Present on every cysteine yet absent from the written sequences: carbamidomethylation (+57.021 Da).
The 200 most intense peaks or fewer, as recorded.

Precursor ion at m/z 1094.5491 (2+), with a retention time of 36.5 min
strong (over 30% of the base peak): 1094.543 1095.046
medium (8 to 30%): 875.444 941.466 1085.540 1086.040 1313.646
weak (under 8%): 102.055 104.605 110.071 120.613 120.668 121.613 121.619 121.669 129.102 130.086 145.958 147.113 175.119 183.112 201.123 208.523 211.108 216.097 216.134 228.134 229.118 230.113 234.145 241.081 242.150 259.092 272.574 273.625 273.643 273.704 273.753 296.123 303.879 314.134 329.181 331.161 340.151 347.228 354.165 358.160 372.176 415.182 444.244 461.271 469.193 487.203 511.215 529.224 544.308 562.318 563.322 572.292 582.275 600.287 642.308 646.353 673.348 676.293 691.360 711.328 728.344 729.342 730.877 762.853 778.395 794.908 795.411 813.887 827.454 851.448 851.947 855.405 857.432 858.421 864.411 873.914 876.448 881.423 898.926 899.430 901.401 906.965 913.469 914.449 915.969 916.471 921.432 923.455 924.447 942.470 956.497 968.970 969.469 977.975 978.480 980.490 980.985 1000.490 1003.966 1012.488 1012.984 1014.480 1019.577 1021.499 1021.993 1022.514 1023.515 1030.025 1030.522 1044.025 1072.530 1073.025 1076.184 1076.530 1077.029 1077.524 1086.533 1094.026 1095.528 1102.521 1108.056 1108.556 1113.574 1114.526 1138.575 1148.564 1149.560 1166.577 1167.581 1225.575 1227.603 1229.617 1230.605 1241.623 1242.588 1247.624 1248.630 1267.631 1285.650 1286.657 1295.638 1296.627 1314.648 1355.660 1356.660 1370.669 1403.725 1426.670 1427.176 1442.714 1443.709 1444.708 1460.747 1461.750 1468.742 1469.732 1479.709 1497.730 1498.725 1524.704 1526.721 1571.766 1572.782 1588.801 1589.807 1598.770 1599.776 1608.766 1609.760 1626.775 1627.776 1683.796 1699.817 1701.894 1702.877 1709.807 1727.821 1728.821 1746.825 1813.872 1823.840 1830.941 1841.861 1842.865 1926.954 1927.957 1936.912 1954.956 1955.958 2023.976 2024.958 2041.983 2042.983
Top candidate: EVEELQGRPGAFPSETNLSK, probability 0.99
Elemental formula: C94H150N26O34 | Monoisotopic mass: 2187.0808 Da | Share of listed intensity explained: 91% | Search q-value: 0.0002 | Taxon: Homo sapiens | Order not fixed by the main ion series: P9-A11
Matched peaks:
- 102.055: a1
- 129.102: y1-H2O
- 130.086: y1-NH3
- 147.113: y1
- 201.123: a2
- 211.108: b2-H2O
- 216.097: int. TN
- 216.134: y2-H2O
- 228.134: int. NL
- 229.118: b2
- 234.145: y2
- 241.081: int. EE-H2O
- 242.150: int. LQ
- 259.092: int. EE
- 296.123: int. PSE-H2O
- 314.134: int. PSE
- 329.181: int. TNL
- 340.151: b3-H2O
- 347.228: y3
- 354.165: int. EEL-H2O
- 358.160: b3
- 372.176: int. EEL
- 415.182: int. PSET
- 444.244: y4-NH3
- 461.271: y4
- 469.193: b4-H2O
- 487.203: b4
- 529.224: int. PSETN
- 544.308: y5-H2O
- 562.318: y5
- 563.322: y5 isotope
- 572.292: a5
- 582.275: b5-H2O
- 600.287: b5
- 642.308: int. PSETNL
- 673.348: y6-H2O
- 691.360: y6
- 728.344: b6
- 729.342: b6 isotope
- 730.877: y14^2+
- 778.395: y7
- 794.908: y15^2+
- 795.411: y15^2+ isotope
- 813.887: b15^2+
- 851.448: y16^2+
- 851.947: y16^2+ isotope
- 855.405: b16-H2O^2+
- 857.432: y8-H2O
- 858.421: y8-NH3
- 864.411: b16^2+
- 875.444: y8
- 876.448: y8 isotope
- 906.965: y17-H2O^2+
- 913.469: a8
- 915.969: y17^2+
- 916.471: y17^2+ isotope
- 921.432: b17^2+
- 923.455: b8-H2O
- 924.447: b8-NH3
- 941.466: b8
- 942.470: b8 isotope
- 968.970: b18-H2O^2+
- 969.469: b18-H2O^2+ isotope
- 977.975: b18^2+
- 978.480: b18^2+ isotope
- 980.490: y18^2+
- 980.985: y18^2+ isotope
- 1012.488: b19-H2O^2+
- 1012.984: b19-H2O^2+ isotope
- 1021.499: b19^2+
- 1021.993: b19^2+ isotope
- 1022.514: y9
- 1023.515: y9 isotope
- 1030.025: y19^2+
- 1030.522: y19^2+ isotope
- 1076.530: y10-NH3
- 1077.524: y10-NH3 isotope
- 1085.540: precursor-H2O^2+
- 1086.040: precursor-H2O^2+ isotope
- 1086.533: precursor-H2O^2+ 2nd isotope
- 1094.543: precursor^2+
- 1095.046: precursor^2+ isotope
- 1148.564: b11-H2O
- 1149.560: b11-H2O isotope
- 1166.577: b11
- 1167.581: b11 isotope
- 1229.617: y12-H2O
- 1230.605: y12-NH3
- 1247.624: y12
- 1248.630: y12 isotope
- 1285.650: a12
- 1286.657: a12 isotope
- 1295.638: b12-H2O
- 1313.646: b12
- 1314.648: b12 isotope
- 1403.725: y13
- 1443.709: y14-NH3
- 1444.708: y14-NH3 isotope
- 1460.747: y14
- 1461.750: y14 isotope
- 1469.732: a14
- 1479.709: b14-H2O
- 1497.730: b14
- 1498.725: b14 isotope
- 1571.766: y15-NH3
- 1572.782: y15-NH3 isotope
- 1588.801: y15
- 1589.807: y15 isotope
- 1598.770: a15
- 1599.776: a15 isotope
- 1608.766: b15-H2O
- 1609.760: b15-H2O isotope
- 1626.775: b15
- 1627.776: b15 isotope
- 1699.817: a16
- 1701.894: y16
- 1709.807: b16-H2O
- 1727.821: b16
- 1728.821: b16 isotope
- 1813.872: a17
- 1823.840: b17-H2O
- 1830.941: y17
- 1841.861: b17
- 1842.865: b17 isotope
- 1926.954: a18
- 1927.957: a18 isotope
- 1954.956: b18
- 1955.958: b18 isotope
- 2023.976: b19-H2O
- 2041.983: b19
- 2042.983: b19 isotope

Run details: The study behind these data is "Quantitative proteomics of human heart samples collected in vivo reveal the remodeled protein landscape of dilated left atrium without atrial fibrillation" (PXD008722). Species: Homo sapiens. The sample: material: right atrium biopsy; clinical group: mitral valve regurgitation; fraction: 1. The digest was prepared with trypsin. These are HCD spectra acquired on Q Exactive.